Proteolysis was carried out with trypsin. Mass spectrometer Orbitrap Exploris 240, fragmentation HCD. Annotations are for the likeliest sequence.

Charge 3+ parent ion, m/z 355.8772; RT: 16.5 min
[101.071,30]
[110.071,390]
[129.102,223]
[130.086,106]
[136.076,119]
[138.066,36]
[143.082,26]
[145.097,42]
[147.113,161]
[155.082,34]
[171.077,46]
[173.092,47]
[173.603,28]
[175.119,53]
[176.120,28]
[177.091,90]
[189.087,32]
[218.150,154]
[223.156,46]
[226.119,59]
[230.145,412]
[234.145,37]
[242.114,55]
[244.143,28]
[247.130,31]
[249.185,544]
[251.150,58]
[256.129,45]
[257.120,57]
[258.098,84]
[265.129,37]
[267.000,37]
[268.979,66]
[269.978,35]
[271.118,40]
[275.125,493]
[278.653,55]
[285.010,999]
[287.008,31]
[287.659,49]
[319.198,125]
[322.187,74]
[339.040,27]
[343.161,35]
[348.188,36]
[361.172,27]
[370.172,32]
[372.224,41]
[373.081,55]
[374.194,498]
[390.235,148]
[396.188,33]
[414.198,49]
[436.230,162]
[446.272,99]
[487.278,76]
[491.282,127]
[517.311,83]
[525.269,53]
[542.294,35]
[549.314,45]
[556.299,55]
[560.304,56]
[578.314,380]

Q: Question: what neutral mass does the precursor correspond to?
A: Subtract 1.00728 from the m/z and multiply the result by 3: 1064.610 Da.

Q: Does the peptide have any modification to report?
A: No, none to report.

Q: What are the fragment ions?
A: 110.07 imm(H), 129.10 y1-H2O, 436.23 b4, 147.11 y1, 130.09 y1-NH3, 446.27 y4, 517.31 y5, 322.19 b3, 251.15 b2, 223.16 a2, 549.31 b5, 372.22 y3-NH3

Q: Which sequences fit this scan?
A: HIANLAGNKK
Est. probability: 98%

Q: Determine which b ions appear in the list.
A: b2, b3, b4 and b5.